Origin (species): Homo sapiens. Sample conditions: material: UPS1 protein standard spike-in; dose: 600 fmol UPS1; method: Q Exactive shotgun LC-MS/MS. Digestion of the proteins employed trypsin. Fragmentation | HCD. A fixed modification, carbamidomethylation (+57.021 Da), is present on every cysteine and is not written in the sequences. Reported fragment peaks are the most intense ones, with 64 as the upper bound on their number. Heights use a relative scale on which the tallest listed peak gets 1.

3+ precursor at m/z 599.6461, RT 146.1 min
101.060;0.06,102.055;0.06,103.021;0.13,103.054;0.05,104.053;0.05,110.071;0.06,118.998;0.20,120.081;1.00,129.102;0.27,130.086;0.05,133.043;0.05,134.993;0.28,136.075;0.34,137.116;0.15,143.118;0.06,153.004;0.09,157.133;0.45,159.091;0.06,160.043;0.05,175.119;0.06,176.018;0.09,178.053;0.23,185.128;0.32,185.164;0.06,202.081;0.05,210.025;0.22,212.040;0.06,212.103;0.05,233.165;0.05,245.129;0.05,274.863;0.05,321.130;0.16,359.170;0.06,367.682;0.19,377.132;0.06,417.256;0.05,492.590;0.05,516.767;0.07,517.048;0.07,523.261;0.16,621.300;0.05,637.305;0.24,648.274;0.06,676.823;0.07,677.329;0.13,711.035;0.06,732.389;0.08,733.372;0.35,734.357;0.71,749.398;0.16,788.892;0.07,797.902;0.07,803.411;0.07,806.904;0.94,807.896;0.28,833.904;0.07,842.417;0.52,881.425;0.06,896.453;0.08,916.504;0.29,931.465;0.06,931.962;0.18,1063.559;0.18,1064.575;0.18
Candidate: LAFLRWEFPNFNSR [secure]
Modifications: none
Calculated monoisotopic mass: 1795.9158 Da
Intensity explained: 55%
Cleavages seen: 9 of 13
Protein match: FAST kinase domain-containing protein 4 (TBRG4, Q969Z0)
Taxon: Homo sapiens
Order taken from the database: R5-E7, F11-S13
Matched peaks: 102.055 is imm(E), 120.081 is imm(F), 157.133 is a2, 159.091 is imm(W), 175.119 is y1, 185.128 is b2, 202.081 is int NS, 212.103 is int PN, 245.129 is int FP, 359.170 is y3-NH3, 367.682 is y6++, 523.261 is y4, 637.305 is y5, 676.823 is y10++, 733.372 is y11++, 734.357 is y6, 797.902 is y12-H2O++, 806.904 is y12++, 833.904 is y13-NH3++, 842.417 is y13++, 881.425 is y7, 916.504 is b7